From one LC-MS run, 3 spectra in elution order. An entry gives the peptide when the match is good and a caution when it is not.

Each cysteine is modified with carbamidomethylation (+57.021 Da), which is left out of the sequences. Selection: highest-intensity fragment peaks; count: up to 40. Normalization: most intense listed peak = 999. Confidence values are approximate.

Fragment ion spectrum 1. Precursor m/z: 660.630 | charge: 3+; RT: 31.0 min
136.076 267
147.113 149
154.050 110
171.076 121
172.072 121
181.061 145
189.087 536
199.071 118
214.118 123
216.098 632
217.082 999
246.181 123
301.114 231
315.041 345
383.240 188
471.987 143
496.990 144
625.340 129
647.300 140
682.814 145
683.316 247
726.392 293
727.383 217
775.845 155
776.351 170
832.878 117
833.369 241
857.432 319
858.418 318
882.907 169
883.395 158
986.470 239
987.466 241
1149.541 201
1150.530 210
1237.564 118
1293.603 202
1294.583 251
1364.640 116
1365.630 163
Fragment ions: 216.10 (b2), 857.43 (y7), 726.39 (y6), 136.08 (Y immonium), 833.37 (y15^2+), 987.47 (y8 isotope), 986.47 (y8), 1293.60 (y11), 1149.54 (y9), 383.24 (y3), 776.35 (y14^2+ isotope), 882.91 (y16^2+), 775.85 (y14^2+), 147.11 (y1), 682.81 (y12^2+), 647.30 (y11^2+), 625.34 (y5), 246.18 (y2), 199.07 (b2-NH3), 1364.64 (y12)
Putative IDs:
  SQVN[Deamidated]GEAGSYEMTNQHVK (95%)
Matched intensity: 47%; Protein match: CTD small phosphatase-like protein 2 (CTDSPL2, Q05D32); Neutral mass: 1978.868 Da

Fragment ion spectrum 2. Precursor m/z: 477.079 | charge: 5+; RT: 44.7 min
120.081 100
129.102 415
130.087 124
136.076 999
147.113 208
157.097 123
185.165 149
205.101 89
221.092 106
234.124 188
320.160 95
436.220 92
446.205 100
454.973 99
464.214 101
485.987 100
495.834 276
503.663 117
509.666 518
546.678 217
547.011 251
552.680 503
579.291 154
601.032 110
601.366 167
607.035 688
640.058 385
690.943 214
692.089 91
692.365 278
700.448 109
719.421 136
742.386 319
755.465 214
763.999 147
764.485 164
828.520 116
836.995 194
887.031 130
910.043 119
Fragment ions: 136.08 (Y immonium), 607.04 (y16^3+), 509.67 (y14^3+), 552.68 (y15^3+), 129.10 (y1-H2O), 640.06 (y17^3+), 147.11 (y1), 764.00 (y14^2+), 130.09 (y1-NH3), 157.10 (internal-GV), 910.04 (y16^2+), 828.52 (y15^2+), 221.09 (internal-YG), 464.21 (b5), 446.21 (b5-H2O), 485.99 (y13^3+), 320.16 (internal-YGV), 436.22 (a5), 692.09 (y19^3+)
Putative IDs:
  GSYGVVYEAVIRKTSARVAVKK (90%)
Matched intensity: 58%; Protein match: Serine/threonine-protein kinase PDIK1L (PDIK1L, Q8N165); Neutral mass: 2380.359 Da

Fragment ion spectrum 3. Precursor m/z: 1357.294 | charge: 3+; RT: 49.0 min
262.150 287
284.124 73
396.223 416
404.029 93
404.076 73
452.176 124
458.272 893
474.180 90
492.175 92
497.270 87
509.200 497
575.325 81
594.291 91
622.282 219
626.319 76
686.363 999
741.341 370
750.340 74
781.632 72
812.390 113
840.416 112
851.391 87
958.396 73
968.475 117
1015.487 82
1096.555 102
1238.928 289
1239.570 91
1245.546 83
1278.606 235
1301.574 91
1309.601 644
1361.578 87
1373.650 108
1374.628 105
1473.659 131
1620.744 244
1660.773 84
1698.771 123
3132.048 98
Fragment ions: 686.36 (y6), 458.27 (y4), 509.20 (b5-NH3), 396.22 (internal-PGLQ), 262.15 (y2), 1620.74 (y14), 622.28 (b6-NH3), 1473.66 (y13), 452.18 (b4-NH3), 474.18 (internal-QTED), 497.27 (internal-PGLQT), 851.39 (b8-NH3), 1245.55 (y11), 1015.49 (y9), 750.34 (b7-NH3), 284.12 (internal-EPG)
Putative IDs:
  QNEPGLQTEDVQ[Deamidated]KPPLQMDNSVFLDDDSNQPMPVSR (10%)
  QNEPGLQTEDVQKPPLQMDN[Deamidated]SVFLDDDSNQPMPVSR (10%)
  QN[Deamidated]EPGLQTEDVQKPPLQMDNSVFLDDDSNQPMPVSR (10%)
  QNEPGLQ[Deamidated]TEDVQKPPLQMDNSVFLDDDSNQPMPVSR (10%)
Same sequence; the site is what is uncertain.
Neutral mass: 4068.860 Da

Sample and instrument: The sample originates from Homo sapiens. For digestion, trypsin was used. Peptides were fragmented with HCD.